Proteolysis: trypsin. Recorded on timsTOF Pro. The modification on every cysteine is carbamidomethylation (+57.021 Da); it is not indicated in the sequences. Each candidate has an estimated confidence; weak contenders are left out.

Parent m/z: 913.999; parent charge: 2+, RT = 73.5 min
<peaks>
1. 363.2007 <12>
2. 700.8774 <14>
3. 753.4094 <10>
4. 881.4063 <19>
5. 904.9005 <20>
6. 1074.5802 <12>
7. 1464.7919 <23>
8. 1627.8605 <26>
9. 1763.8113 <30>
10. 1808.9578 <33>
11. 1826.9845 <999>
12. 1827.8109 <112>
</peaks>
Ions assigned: 753.41: y7, 1464.79: y14, 1627.86: y15, 363.20: b3, 1074.58: b10, 700.88: b14-H2O^2+, 1826.98: p
Sequence: KAYPDLSSLVGSSIYVK
Conf.: 0.60
Alternatives: other, probability 0.40
Precursor neutral mass: 1825.983 Da